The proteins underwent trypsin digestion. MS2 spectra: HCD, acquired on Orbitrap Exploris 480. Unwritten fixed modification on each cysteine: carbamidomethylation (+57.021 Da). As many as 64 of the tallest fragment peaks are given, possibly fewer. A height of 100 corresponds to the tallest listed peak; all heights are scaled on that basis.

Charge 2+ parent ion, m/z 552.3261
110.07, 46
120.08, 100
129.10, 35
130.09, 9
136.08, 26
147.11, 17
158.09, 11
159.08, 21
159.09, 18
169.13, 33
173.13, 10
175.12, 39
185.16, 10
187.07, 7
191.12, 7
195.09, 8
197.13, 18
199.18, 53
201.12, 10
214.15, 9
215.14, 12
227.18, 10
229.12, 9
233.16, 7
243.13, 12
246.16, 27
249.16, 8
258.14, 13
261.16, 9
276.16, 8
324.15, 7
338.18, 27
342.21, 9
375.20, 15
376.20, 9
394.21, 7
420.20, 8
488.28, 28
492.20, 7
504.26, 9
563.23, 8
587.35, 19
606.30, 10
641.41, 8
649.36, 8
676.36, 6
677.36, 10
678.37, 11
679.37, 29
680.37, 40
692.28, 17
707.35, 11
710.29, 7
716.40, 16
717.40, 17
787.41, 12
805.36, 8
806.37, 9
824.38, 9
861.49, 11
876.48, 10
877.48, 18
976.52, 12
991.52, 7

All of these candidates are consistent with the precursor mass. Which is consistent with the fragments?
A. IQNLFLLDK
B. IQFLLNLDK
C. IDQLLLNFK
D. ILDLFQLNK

ILDLFQLNK, listed as D. Count the b and y ions that match: 1 for A, 1 for B, 3 for C and 6 for D.

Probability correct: 99%
Explained peaks: immonium F 120.08; y1-H2O 129.10; y1-NH3 130.09; y1 147.11; a2 199.18; b2 227.18; y2 261.16; b3 342.21; y5 649.36; y7 877.48
Another precursor seems to contribute: EWGHAELLEVLEAR (3+, m/z 551.29): y1 175.12; y2 246.16; y3 375.20; y4 488.28; y5 587.35; b6 710.29; y6 716.40